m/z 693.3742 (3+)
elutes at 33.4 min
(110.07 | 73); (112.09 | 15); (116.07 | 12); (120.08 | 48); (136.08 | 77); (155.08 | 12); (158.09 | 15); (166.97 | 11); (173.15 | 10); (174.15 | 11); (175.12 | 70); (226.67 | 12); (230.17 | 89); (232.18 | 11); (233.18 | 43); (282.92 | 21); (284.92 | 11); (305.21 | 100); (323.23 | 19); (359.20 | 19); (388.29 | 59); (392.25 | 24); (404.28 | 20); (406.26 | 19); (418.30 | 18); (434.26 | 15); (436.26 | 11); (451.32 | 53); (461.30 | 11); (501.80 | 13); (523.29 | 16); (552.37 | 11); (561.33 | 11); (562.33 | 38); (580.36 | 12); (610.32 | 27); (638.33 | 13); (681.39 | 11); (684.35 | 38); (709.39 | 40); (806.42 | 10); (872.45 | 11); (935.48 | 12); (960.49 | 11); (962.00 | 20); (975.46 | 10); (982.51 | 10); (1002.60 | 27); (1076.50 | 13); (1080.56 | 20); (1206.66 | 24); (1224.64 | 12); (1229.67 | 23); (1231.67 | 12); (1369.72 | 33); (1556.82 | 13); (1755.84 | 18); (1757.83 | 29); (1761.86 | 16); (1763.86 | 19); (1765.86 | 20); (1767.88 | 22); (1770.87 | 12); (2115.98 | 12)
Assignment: [+304.2071]-SMSVYCTPNK[+304.2071]PSR
Confidence: very strong, 99%
Calculated monoisotopic mass: 2077.0946 Da
Error: +3.0 ppm
Matched intensity: 35%
Bonds covered: 9 of 12
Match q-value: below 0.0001
Protein: Sarcoplasmic/endoplasmic reticulum calcium ATPase 2 (ATP2A2, P16615)
Residues: 493-505
Measured neutral mass: 2077.101 Da
Matched peaks:
(110.07 | 73) = ?; (112.09 | 15) = imm R-NH3; (116.07 | 12) = ?; (120.08 | 48) = ?; (136.08 | 77) = imm Y; (155.08 | 12) = ?; (158.09 | 15) = y(1)-NH3; (166.97 | 11) = ?; (173.15 | 10) = ?; (174.15 | 11) = ?; (175.12 | 70) = y(1); (226.67 | 12) = ?; (230.17 | 89) = ?; (232.18 | 11) = ?; (233.18 | 43) = ?; (282.92 | 21) = ?; (284.92 | 11) = ?; (305.21 | 100) = whole tag; (323.23 | 19) = ?; (359.20 | 19) = y(3); (388.29 | 59) = ?; (392.25 | 24) = b(1); (404.28 | 20) = ?; (406.26 | 19) = ?; (418.30 | 18) = ?; (434.26 | 15) = ?; (436.26 | 11) = ?; (451.32 | 53) = ?; (461.30 | 11) = ?; (501.80 | 13) = y(6)++; (523.29 | 16) = b(2); (552.37 | 11) = ?; (561.33 | 11) = ?; (562.33 | 38) = ?; (580.36 | 12) = ?; (610.32 | 27) = b(3); (638.33 | 13) = ?; (681.39 | 11) = a(4); (684.35 | 38) = ?; (709.39 | 40) = b(4); (806.42 | 10) = ?; (872.45 | 11) = b(5); (935.48 | 12) = ?; (960.49 | 11) = ?; (962.00 | 20) = ?; (975.46 | 10) = b(6); (982.51 | 10) = ?; (1002.60 | 27) = y(6); (1076.50 | 13) = b(7); (1080.56 | 20) = ?; (1206.66 | 24) = y(8); (1224.64 | 12) = ?; (1229.67 | 23) = ?; (1231.67 | 12) = ?; (1369.72 | 33) = y(9); (1556.82 | 13) = ?; (1755.84 | 18) = ?; (1757.83 | 29) = ?; (1761.86 | 16) = ?; (1763.86 | 19) = ?; (1765.86 | 20) = ?; (1767.88 | 22) = ?; (1770.87 | 12) = ?; (2115.98 | 12) = ?

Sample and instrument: Source species: Homo sapiens. Enzymatic digestion was performed using trypsin. Instrument: Orbitrap Exploris 480; fragmentation: HCD.